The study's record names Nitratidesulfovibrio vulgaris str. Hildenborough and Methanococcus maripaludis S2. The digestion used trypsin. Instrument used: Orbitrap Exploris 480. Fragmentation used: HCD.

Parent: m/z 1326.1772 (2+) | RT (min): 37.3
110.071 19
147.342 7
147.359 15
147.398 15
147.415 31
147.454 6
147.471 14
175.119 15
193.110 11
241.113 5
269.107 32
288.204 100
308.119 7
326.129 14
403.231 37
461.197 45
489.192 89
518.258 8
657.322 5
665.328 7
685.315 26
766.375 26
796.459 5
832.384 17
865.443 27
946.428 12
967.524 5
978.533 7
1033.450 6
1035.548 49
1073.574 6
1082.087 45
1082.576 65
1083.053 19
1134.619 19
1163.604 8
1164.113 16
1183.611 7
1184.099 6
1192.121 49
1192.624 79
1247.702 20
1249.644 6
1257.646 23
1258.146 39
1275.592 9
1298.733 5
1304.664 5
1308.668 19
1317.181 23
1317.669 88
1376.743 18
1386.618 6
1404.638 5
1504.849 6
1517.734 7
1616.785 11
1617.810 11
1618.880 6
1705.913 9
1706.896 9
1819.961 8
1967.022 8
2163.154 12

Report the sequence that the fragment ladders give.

The neutral mass of the precursor (m/z 1326.1772, 2+) is 2650.340 Da.

y-ion ladder, read starting at the C-terminus, from H2O plus a proton (19.018):
y1 175.119: +156.101 = R
y2 288.204: +113.085 = L/I
y3 403.231: +115.027 = D
y4 518.258: +115.027 = D
y5 665.328: +147.070 = F
y6 766.375: +101.047 = T
y7 865.443: +99.068 = V
y8 978.533: +113.090 = L/I
y9 1035.548: +57.015 = G
y10 1134.619: +99.071 = V
y11 1247.702: +113.083 = L/I
y12 1376.743: +129.041 = E
y13 1504.849: +128.106 = K
y14 1618.880: +114.031 = N
y15 1705.913: +87.033 = S
y16 1819.961: +114.048 = N
y17 1967.022: +147.061 = F
y19 2163.154: +196.132 = a gap consistent with P + V
Final y -> MH+: 488.19 = an unresolved gap

b ions read from the N-terminal end; the starting point is a proton (1.007):
b2 269.107: +268.100 = a gap consistent with H + M
b3 326.129: +57.022 = G
b4 489.192: +163.063 = Y
b6 685.315: +196.123 = a gap consistent with P + V
b7 832.384: +147.069 = F
b8 946.428: +114.044 = N
b9 1033.450: +87.022 = S
b11 1275.592: +242.142 = a gap consistent with E + L/I, or K + N
b12 1404.638: +129.046 = E
b13 1517.734: +113.096 = L/I
b14 1616.785: +99.051 = V

Result: [gap 268.100]GY[gap 196.123]FNSNKELVGLVTFDDLR, incomplete where a mass is shown. L = Leu or Ile.

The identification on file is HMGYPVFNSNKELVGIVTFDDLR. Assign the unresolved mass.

268.100 = HM (calculated 268.099)
196.123 = PV (calculated 196.121)
The whole peptide comes to 2650.321 Da, against 2650.340 measured.

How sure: high
Peak assignments:
mz,ion
175.119,y1+
288.204,y2+
403.231,y3+
518.258,y4+
665.328,y5+
766.375,y6+
865.443,y7+
978.533,y8+
1035.548,y9+
1134.619,y10+
1247.702,y11+
1376.743,y12+
1504.849,y13+
1618.880,y14+
1705.913,y15+
1819.961,y16+
1967.022,y17+
2163.154,y19+
1082.087,y19++
1163.604,y20++
1192.121,y21++
1257.646,y22++
269.107,b2+
326.129,b3+
489.192,b4+
685.315,b6+
832.384,b7+
946.428,b8+
1033.450,b9+
1275.592,b11+
1404.638,b12+
1517.734,b13+
1616.785,b14+
1073.574,y19-NH3++
1183.611,y21-NH3++
308.119,b3-H2O+
1386.618,b12-H2O+
241.113,a2+
461.197,a4+
657.322,a6+
1317.669,precursor-NH3++
110.071,Imm-H
1164.113,y20++ isotope
1192.624,y21++ isotope
1258.146,y22++ isotope